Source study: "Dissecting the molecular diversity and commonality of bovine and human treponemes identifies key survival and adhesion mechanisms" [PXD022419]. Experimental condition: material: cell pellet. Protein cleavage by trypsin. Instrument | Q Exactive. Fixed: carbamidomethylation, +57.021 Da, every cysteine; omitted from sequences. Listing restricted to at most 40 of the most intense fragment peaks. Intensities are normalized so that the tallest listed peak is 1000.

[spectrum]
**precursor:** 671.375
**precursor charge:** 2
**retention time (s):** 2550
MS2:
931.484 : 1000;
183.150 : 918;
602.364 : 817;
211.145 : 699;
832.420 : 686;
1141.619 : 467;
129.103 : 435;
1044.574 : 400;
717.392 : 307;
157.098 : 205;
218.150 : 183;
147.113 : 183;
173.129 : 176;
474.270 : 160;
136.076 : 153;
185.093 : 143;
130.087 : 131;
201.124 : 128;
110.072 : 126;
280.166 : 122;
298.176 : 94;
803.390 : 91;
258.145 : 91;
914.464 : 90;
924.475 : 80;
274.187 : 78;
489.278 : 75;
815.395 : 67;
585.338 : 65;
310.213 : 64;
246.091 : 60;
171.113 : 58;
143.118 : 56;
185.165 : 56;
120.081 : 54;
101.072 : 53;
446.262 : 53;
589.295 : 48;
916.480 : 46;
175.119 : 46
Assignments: y8 (931.484), internal-PL-CO (183.150), y5 (602.364), internal-PL (211.145), y7 (832.420), y10 (1141.619), y1-H2O (129.103), y9 (1044.574), y6 (717.392), internal-SP-CO (157.098), y2 (218.150), y1 (147.113), a2 (173.129), internal-SP (185.093), y1-NH3 (130.087), b2 (201.124), b3-H2O (280.166), b3 (298.176), y8-NH3 (914.464), y4 (489.278), y7-NH3 (815.395), y5-NH3 (585.338), internal-PLV (310.213)
Candidates, best first:
1. LSPLVDDIRDAK [confident]
Theoretical neutral mass: 1340.7300 Da; Intensity explained: 85%; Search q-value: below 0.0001; Observed mass: 1340.735 Da